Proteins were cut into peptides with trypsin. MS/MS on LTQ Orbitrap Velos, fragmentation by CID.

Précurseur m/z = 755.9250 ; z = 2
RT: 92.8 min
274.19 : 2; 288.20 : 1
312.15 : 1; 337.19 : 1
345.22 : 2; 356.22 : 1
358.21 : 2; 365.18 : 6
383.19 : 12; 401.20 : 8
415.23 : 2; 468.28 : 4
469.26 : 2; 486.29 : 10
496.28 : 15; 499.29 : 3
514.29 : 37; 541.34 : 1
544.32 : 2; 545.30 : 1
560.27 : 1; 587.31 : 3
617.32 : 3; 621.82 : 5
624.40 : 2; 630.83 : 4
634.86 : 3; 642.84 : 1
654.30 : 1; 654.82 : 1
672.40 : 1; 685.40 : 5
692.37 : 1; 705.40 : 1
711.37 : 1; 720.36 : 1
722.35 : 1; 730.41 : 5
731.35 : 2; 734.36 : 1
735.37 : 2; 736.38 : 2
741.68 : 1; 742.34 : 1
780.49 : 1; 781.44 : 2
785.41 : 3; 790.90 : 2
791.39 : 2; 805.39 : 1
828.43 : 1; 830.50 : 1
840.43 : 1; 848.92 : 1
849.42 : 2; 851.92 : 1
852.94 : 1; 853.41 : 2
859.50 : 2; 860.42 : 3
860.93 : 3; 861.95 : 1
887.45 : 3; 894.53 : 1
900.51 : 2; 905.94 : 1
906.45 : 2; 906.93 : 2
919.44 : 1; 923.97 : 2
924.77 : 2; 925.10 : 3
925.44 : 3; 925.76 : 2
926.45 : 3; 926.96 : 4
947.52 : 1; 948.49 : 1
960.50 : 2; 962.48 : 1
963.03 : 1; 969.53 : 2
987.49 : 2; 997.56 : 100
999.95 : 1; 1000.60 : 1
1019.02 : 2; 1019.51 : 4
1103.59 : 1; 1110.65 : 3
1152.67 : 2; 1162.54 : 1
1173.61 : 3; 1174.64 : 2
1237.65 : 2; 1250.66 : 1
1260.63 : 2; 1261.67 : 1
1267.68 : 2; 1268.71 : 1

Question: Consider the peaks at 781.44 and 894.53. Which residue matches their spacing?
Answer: A gap of 113.09 fits leucine or isoleucine (L/I), residue mass 113.08.

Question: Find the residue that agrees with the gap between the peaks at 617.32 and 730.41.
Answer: A residue mass of 113.08, that of leucine or isoleucine (L/I), matches the observed gap of 113.09.

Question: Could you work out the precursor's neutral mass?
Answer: Evaluating 2 × (m/z − 1.00728) gives 1509.835 Da.

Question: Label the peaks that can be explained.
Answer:
274.19: y2
312.15: b3-H2O
383.19: b4-H2O
401.20: b4
486.29: a5
496.28: b5-H2O
499.29: y9++
514.29: b5
617.32: y5
634.86: y12++
730.41: y6
781.44: b8
894.53: b9
900.51: y8
997.56: y9
1110.65: y10
1237.65: b12
1268.71: y12

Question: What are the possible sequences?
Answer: ELSAIPGLLDLDVR (prob. 99%)

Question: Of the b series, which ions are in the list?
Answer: b4, b5, b8, b9 and b12.

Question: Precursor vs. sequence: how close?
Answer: Theoretical m/z = 755.9274, thus error = -3.2 ppm.

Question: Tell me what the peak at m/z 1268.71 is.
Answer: m/z 1268.71: y12, the last 12 residues (SAIPGLLDLDVR), charge 1+.

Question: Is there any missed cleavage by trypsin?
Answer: Missed cleavages: none.